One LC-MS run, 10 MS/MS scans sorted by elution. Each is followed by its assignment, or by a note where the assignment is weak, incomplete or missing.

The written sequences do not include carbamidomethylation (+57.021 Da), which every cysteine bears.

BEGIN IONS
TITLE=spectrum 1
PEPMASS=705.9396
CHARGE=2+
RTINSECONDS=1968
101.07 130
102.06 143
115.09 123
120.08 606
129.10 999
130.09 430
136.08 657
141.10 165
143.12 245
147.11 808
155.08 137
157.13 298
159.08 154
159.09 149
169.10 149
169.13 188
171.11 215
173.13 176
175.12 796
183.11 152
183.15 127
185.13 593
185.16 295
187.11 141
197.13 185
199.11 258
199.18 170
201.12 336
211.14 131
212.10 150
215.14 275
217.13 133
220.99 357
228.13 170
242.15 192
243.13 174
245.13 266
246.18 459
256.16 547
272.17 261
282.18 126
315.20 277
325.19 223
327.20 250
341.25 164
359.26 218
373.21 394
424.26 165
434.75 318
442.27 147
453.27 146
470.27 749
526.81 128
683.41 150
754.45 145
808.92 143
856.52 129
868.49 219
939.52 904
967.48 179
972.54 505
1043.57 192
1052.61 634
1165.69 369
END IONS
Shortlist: {"K[Methyl]GIELGAANALLVK": "tentative, 60%", "KGIE[Methyl]LGAANALLVK": "doubtful, 30%"}
Observed mass: 1409.865 Da
Annotation (first sequence): 147.11 -> y1, 246.18 -> y2, 359.26 -> y3, 856.52 -> y9, 442.27 -> b4, 683.41 -> b7, 754.45 -> b8, 868.49 -> b9, 434.75 -> b9²⁺, 939.52 -> b10, 470.27 -> b10²⁺, 1052.61 -> b11, 526.81 -> b11²⁺, 1165.69 -> b12, 129.10 -> y1-H2O, 130.09 -> y1-NH3, 341.25 -> y3-H2O, 183.11 -> b2-NH3, 424.26 -> b4-H2O, 242.15 -> int. LGA, 102.06 -> immonium E

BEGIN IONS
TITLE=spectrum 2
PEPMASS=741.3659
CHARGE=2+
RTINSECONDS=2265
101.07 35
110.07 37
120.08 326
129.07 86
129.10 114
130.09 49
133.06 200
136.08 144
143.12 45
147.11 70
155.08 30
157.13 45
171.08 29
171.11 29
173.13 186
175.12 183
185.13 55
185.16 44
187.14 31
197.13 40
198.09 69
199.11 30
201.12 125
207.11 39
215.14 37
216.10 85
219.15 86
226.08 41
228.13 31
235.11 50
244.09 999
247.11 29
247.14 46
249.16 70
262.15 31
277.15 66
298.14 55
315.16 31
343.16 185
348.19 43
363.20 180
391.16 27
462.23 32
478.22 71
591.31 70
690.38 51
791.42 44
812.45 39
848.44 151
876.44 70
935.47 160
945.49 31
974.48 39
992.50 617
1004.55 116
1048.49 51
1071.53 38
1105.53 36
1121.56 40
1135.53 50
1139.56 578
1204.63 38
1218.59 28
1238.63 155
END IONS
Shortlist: {"N[Deamidated]QVFGSGTVLDTSR": "tentative, 55%", "NQ[Deamidated]VFGSGTVLDTSR": "tentative, 40%"}
Observed mass: 1480.717 Da
Annotation (first sequence): 175.12 -> y1, 262.15 -> y2, 363.20 -> y3, 478.22 -> y4, 591.31 -> y5, 690.38 -> y6, 791.42 -> y7, 848.44 -> y8, 935.47 -> y9, 992.50 -> y10, 1139.56 -> y11, 1238.63 -> y12, 244.09 -> b2, 343.16 -> b3, 974.48 -> y10-H2O, 1121.56 -> y11-H2O, 226.08 -> b2-H2O, 216.10 -> a2, 315.16 -> a3, 173.13 -> int. TV-CO, 201.12 -> int. TV, 219.15 -> int. VF-CO, 228.13 -> int. QV, 247.14 -> int. VF, 101.07 -> immonium Q, 120.08 -> immonium F

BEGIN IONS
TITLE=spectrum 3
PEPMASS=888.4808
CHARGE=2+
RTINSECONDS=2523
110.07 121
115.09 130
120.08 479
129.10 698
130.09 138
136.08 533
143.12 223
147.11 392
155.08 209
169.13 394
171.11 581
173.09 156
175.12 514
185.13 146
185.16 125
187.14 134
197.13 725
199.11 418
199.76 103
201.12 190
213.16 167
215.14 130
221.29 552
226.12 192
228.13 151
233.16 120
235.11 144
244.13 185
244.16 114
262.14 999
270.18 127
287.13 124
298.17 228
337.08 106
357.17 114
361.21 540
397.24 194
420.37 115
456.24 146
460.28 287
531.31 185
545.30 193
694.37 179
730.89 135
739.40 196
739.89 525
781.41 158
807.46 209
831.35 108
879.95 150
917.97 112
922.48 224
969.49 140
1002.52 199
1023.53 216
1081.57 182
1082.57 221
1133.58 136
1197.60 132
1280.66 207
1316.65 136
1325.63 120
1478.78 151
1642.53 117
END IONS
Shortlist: {"VPTPTGSLTN[Deamidated]LYAVVDK": "fairly confident, 90%"}
Modified residues: deamidation on N10
Molecular formula: C80H130N18O27
Mass error: +6.6 ppm
Observed mass: 1774.947 Da
Residues whose order the peaks leave open: V1-P2, P4-T5, G6-L8
Annotation: 147.11 -> y1, 262.14 -> y2, 361.21 -> y3, 460.28 -> y4, 531.31 -> y5, 694.37 -> y6, 807.46 -> y7, 922.48 -> y8, 1023.53 -> y9, 1280.66 -> y12, 1478.78 -> y14, 739.89 -> y14²⁺, 197.13 -> b2, 298.17 -> b3, 969.49 -> b10, 1082.57 -> b11, 129.10 -> y1-H2O, 130.09 -> y1-NH3, 244.13 -> y2-H2O, 730.89 -> y14-H2O²⁺, 781.41 -> y15-H2O²⁺, 169.13 -> a2, 270.18 -> a3, 879.95 -> prec-NH3²⁺, 143.12 -> int. AV-CO, 171.11 -> int. AV, 187.14 -> int. LT-CO, 199.11 -> int. PT, 201.12 -> int. SL, 215.14 -> int. LT, 235.11 -> int. YA, 357.17 -> int. TPTG, 456.24 -> int. PTGSL, 136.08 -> immonium Y

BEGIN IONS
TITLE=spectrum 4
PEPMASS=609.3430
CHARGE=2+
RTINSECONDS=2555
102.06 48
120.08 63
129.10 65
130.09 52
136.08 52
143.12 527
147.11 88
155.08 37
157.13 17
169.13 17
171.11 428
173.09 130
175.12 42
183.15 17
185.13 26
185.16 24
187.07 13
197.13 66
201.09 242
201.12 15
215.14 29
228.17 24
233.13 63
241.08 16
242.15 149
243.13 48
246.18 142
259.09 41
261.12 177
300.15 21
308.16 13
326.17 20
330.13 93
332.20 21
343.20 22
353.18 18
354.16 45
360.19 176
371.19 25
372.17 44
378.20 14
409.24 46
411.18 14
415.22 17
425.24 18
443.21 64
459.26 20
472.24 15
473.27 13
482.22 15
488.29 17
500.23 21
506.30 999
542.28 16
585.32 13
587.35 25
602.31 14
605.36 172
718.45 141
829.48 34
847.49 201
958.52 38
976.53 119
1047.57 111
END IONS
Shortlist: not identified
Observed mass: 1216.671 Da

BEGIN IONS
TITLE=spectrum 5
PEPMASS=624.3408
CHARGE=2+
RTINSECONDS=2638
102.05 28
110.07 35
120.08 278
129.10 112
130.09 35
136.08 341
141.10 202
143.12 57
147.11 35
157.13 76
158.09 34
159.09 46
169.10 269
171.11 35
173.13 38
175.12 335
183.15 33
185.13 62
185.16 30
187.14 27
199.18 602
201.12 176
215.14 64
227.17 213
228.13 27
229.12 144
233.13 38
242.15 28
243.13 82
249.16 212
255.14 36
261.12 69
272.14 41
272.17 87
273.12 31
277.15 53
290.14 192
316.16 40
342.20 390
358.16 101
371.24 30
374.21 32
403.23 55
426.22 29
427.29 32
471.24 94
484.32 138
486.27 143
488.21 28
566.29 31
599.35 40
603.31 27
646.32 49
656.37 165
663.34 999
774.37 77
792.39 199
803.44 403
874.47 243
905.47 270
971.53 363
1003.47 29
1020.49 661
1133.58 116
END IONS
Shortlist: {"ILDLEPYLDR selected as M+1": "confident, 99%"}
Modified residues: none
Molecular formula: C57H91N13O18
Observed mass: 1246.667 Da (M+1 peak)
Residues whose order the peaks leave open: none
Annotation: 175.12 -> y1, 290.14 -> y2, 403.23 -> y3, 566.29 -> y4, 663.34 -> y5, 792.39 -> y6, 905.47 -> y7, 1020.49 -> y8, 1133.58 -> y9, 227.17 -> b2, 342.20 -> b3, 158.09 -> y1-NH3, 272.14 -> y2-H2O, 273.12 -> y2-NH3, 646.32 -> y5-NH3, 774.37 -> y6-H2O, 1003.47 -> y8-NH3, 199.18 -> a2, 201.12 -> int. LD-CO, 215.14 -> int. LE-CO, 229.12 -> int. LD, 233.13 -> int. PY-CO, 243.13 -> int. LE, 249.16 -> int. YL-CO, 261.12 -> int. PY, 277.15 -> int. YL, 358.16 -> int. DLE, 374.21 -> int. PYL, 471.24 -> int. LDLE, 102.05 -> immonium E, 136.08 -> immonium Y

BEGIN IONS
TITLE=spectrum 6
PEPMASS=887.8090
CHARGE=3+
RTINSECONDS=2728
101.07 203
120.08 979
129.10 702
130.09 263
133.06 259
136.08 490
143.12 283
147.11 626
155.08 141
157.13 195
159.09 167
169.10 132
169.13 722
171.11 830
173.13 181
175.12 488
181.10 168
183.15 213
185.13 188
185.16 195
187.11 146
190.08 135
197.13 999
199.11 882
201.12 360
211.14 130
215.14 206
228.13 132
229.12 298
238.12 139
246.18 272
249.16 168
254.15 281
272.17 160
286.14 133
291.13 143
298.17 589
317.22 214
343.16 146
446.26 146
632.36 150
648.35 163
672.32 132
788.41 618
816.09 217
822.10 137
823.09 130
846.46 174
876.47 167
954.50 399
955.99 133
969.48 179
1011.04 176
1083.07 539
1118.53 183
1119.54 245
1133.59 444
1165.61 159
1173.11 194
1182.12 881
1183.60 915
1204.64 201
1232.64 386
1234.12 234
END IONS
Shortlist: {"VPTPTGSLTDLTFQAEKEVSVEAIK selected as M+1": "fairly confident, 90%"}
Modified residues: none
Molecular formula: C118H194N28O41
Observed mass: 2660.405 Da (M+1 peak)
Residues whose order the peaks leave open: V1-P2, G6-S7, T9-D10, L11-T12, F13-I24
Annotation: 147.11 -> y1, 846.46 -> y15²⁺, 954.50 -> y17²⁺, 1011.04 -> y18²⁺, 1083.07 -> y20²⁺, 1133.59 -> y21²⁺, 1182.12 -> y22²⁺, 788.41 -> y22³⁺, 1232.64 -> y23²⁺, 822.10 -> y23³⁺, 197.13 -> b2, 298.17 -> b3, 969.48 -> b10, 1183.60 -> b12, 129.10 -> y1-H2O, 130.09 -> y1-NH3, 1173.11 -> y22-H2O²⁺, 169.13 -> a2, 157.13 -> int. AI-CO, 169.10 -> int. VS-H2O, 171.11 -> int. PT-CO, 173.13 -> int. SL-CO, 181.10 -> int. PT-H2O, 185.13 -> int. AI, 187.11 -> int. VS, 199.11 -> int. PT, 201.12 -> int. SL, 215.14 -> int. LT, 229.12 -> int. DL, 343.16 -> int. PTGS, 101.07 -> immonium Q, 120.08 -> immonium F

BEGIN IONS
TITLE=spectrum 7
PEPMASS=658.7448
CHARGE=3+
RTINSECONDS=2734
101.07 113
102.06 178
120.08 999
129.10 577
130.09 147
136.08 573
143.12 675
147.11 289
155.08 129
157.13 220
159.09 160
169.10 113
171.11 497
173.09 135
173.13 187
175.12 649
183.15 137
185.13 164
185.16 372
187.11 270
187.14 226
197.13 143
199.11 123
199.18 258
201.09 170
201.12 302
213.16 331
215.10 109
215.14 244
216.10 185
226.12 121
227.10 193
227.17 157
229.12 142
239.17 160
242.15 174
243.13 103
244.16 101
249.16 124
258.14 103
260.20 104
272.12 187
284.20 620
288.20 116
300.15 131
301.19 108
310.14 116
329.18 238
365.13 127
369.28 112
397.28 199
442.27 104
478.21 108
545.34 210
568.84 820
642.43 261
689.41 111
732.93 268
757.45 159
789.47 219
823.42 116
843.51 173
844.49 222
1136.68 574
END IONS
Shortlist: {"GLLLISGAIPGPKN[Deamidated]GVVLVR": "fairly confident, 90%"}
Modified residues: deamidation on N14
Molecular formula: C91H160N24O24
Mass error: +4.5 ppm
Observed mass: 1973.213 Da
Residues whose order the peaks leave open: G1-L2, G7-I9, P10-K13, G15-V19
Annotation: 175.12 -> y1, 642.43 -> y6, 757.45 -> y7, 1136.68 -> y11, 568.84 -> y11²⁺, 689.41 -> y14²⁺, 732.93 -> y15²⁺, 789.47 -> y16²⁺, 171.11 -> b2, 284.20 -> b3, 397.28 -> b4, 143.12 -> a2, 369.28 -> a4, 216.10 -> int. SGA, 242.15 -> int. GAI, 258.14 -> int. ISG, 272.12 -> int. N[Deamidated]GV, 329.18 -> int. ISGA

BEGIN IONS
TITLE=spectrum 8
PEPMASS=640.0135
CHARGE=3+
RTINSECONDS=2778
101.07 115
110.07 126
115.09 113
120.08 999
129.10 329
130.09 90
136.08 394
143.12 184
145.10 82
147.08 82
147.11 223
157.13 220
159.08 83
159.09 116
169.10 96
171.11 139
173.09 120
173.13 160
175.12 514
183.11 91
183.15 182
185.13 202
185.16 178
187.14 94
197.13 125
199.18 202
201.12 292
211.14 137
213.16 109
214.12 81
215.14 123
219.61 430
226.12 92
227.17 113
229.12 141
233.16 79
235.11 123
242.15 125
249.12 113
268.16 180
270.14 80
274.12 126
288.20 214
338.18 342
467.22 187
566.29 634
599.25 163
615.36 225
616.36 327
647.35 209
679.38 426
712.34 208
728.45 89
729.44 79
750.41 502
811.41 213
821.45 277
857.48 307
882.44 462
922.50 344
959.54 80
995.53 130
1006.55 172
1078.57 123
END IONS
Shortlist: {"FNEAHIVAITAAIVEYR selected as M+1": "confident, 99%"}
Modified residues: none
Molecular formula: C88H137N23O25
Observed mass: 1917.019 Da (M+1 peak)
Residues whose order the peaks leave open: F1-H5
Annotation: 175.12 -> y1, 338.18 -> y2, 467.22 -> y3, 566.29 -> y4, 679.38 -> y5, 750.41 -> y6, 821.45 -> y7, 922.50 -> y8, 599.25 -> b5, 712.34 -> b6, 811.41 -> b7, 882.44 -> b8, 995.53 -> b9, 1078.57 -> b10-H2O, 143.12 -> int. VA-CO, 145.10 -> int. TA-CO, 157.13 -> int. AI-CO, 171.11 -> int. VA, 173.09 -> int. TA, 185.13 -> int. AI, 185.16 -> int. IV-CO, 187.14 -> int. IT-CO, 197.13 -> int. IT-H2O, 201.12 -> int. VE-CO, 213.16 -> int. IV, 215.14 -> int. IT, 229.12 -> int. VE, 110.07 -> immonium H, 120.08 -> immonium F, 136.08 -> immonium Y

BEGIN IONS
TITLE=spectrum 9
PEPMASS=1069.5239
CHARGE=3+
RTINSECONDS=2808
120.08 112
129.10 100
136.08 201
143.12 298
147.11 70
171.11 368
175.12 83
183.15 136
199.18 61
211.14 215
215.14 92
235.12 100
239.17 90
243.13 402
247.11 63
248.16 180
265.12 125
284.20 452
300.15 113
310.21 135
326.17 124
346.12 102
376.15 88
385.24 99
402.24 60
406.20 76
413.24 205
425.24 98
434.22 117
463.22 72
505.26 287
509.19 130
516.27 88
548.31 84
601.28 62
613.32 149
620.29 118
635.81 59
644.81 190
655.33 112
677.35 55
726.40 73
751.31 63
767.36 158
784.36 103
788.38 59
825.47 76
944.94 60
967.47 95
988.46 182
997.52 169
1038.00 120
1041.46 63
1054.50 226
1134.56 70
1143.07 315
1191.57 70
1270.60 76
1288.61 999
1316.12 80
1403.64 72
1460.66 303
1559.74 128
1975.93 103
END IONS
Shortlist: {"GILEYTEDPIVSTDIVGDPHSSIFDAGETK selected as M+1": "confident, 99%"}
Modified residues: none
Molecular formula: C141H217N33O52
Observed mass: 3205.550 Da (M+1 peak)
Residues whose order the peaks leave open: G1-I2, Y5-T6, E7-D8, P9-I10, T13-I15, S22-I23, G27-E28
Annotation: 147.11 -> y1, 248.16 -> y2, 434.22 -> y4, 505.26 -> y5, 620.29 -> y6, 767.36 -> y7, 967.47 -> y9, 1054.50 -> y10, 1191.57 -> y11, 1288.61 -> y12, 644.81 -> y12²⁺, 1403.64 -> y13, 1460.66 -> y14, 1559.74 -> y15, 944.94 -> y18²⁺, 1975.93 -> y19, 988.46 -> y19²⁺, 1038.00 -> y20²⁺, 1143.07 -> y22²⁺, 171.11 -> b2, 284.20 -> b3, 413.24 -> b4, 677.35 -> b6, 129.10 -> y1-H2O, 1270.60 -> y12-H2O, 635.81 -> y12-H2O²⁺, 1134.56 -> y22-NH3²⁺, 788.38 -> b7-H2O, 143.12 -> a2, 385.24 -> a4, 183.15 -> int. PI-CO, 211.14 -> int. PI, 215.14 -> int. LE-CO, 235.12 -> int. PH, 243.13 -> int. LE, 247.11 -> int. YT-H2O, 265.12 -> int. YT, 310.21 -> int. PIV, 326.17 -> int. DPI, 346.12 -> int. TED, 406.20 -> int. LEY, 425.24 -> int. DPIV, 463.22 -> int. SIFD, 509.19 -> int. YTED, 613.32 -> int. PIVSTD, 120.08 -> immonium F, 136.08 -> immonium Y

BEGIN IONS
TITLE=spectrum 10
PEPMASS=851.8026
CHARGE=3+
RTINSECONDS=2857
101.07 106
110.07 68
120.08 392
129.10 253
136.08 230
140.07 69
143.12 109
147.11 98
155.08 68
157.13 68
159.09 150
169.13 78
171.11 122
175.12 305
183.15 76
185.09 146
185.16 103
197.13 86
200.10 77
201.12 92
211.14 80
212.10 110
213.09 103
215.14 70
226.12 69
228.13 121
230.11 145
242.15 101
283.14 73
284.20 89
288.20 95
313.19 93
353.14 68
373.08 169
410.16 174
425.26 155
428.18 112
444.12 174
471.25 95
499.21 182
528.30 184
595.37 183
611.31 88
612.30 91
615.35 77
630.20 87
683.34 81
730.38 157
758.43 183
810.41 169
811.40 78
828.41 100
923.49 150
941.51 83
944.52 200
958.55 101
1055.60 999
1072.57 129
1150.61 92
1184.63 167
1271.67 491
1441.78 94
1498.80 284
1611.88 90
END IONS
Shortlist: {"QTASGALAAGLLGGISEPSLYGIHLR selected as M+1": "confident, 99%"}
Modified residues: none
Molecular formula: C113H186N32O35
Observed mass: 2552.386 Da (M+1 peak)
Residues whose order the peaks leave open: Q1-T2, A3-G10, G14-I15, S19-L20, G22-I23
Annotation: 175.12 -> y1, 288.20 -> y2, 425.26 -> y3, 595.37 -> y5, 758.43 -> y6, 958.55 -> y8, 1055.60 -> y9, 528.30 -> y9²⁺, 1184.63 -> y10, 1271.67 -> y11, 1441.78 -> y13, 1498.80 -> y14, 1611.88 -> y15, 230.11 -> b2, 828.41 -> b10, 941.51 -> b11, 212.10 -> b2-H2O, 213.09 -> b2-NH3, 283.14 -> b3-H2O, 428.18 -> b5-NH3, 499.21 -> b6-NH3, 611.31 -> b7-H2O, 612.30 -> b7-NH3, 683.34 -> b8-NH3, 810.41 -> b10-H2O, 923.49 -> b11-H2O, 1150.61 -> b14-H2O, 101.07 -> a1, 143.12 -> int. GL-CO, 171.11 -> int. GL, 185.09 -> int. PS, 200.10 -> int. AAG, 201.12 -> int. IS, 228.13 -> int. LGG, 242.15 -> int. GAL, 284.20 -> int. GLL, 313.19 -> int. GALA, 110.07 -> immonium H, 136.08 -> immonium Y

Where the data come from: Sample details: organism: Homo sapiens; material: ancient dental calculus; protein fraction: insoluble (GuHCl). The peptides result from digestion with trypsin.